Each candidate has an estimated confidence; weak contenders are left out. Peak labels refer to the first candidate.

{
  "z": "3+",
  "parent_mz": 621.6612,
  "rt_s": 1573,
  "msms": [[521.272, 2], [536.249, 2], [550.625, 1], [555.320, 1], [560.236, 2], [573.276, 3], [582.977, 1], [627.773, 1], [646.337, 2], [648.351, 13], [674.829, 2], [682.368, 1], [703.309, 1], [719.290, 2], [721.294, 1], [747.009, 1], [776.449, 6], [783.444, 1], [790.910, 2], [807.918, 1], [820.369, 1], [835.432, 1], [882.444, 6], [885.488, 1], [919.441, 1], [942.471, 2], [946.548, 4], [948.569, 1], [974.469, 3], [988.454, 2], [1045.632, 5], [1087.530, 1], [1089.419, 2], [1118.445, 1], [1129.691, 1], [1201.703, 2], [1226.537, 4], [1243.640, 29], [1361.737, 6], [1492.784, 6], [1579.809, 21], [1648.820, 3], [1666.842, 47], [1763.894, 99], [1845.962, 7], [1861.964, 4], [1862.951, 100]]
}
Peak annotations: y5 = 648.351; b7 = 719.290; y6 = 776.449; y16++ = 882.444; y8 = 946.548; y9 = 1045.632; b11 = 1087.530; y11 = 1201.703; y12 = 1361.737; y13 = 1492.784; y14 = 1579.809; y15-H2O = 1648.820; y15 = 1666.842; y16 = 1763.894
Likeliest peptide: VPSSMC(+57.02)GVVGIKPTFQR [almost certain]
Modifications: carbamidomethylation on C6; Calculated mass: 1861.9543 Da; Precursor mass error: +4.0 ppm; Share of listed intensity explained: 55%; Precursor neutral mass: 1861.962 Da

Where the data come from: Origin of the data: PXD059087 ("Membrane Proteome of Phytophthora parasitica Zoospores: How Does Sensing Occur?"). Organism of origin: Phytophthora nicotianae. Experimental condition: material: zoospore flagella membrane fraction; time: zoospore stage; medium: V8 liquid medium, then 2% water agar for 7 days, zoospores released in water; extract: membrane-enriched (Mem-PER), SDS-PAGE gel band in-gel tryptic digest. enzyme=trypsin. Measurements were performed with timsTOF Pro as the instrument.